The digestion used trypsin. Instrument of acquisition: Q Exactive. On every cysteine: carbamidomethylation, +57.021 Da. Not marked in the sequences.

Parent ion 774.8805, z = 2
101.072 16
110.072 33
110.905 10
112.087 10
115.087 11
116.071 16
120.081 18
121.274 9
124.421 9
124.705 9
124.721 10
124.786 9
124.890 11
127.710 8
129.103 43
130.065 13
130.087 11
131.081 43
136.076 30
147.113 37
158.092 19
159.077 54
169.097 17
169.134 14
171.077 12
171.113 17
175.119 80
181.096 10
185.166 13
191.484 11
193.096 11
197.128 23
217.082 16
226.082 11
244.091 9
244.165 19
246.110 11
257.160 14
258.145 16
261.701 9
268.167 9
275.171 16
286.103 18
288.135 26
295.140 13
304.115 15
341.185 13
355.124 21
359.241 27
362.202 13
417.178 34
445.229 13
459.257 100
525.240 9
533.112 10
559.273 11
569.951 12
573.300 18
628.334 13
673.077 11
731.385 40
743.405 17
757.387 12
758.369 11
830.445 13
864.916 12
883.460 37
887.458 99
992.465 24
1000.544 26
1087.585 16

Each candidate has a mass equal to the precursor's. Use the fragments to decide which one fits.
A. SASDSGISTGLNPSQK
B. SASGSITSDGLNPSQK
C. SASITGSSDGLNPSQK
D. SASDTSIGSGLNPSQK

The answer is D, SASDTSIGSGLNPSQK.

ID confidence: 0.99
Annotated peaks:
101.072  Q immonium
129.103  y1-H2O
130.087  y1-NH3
131.081  a2
147.113  y1
159.077  b2
246.110  b3
257.160  y2-H2O
258.145  y2-NH3
275.171  y2
286.103  SDT-H2O internal
304.115  SDT internal
362.202  y3
459.257  y4
573.300  y5
743.405  y7
830.445  y8
887.458  y9
1000.544  y10
1087.585  y11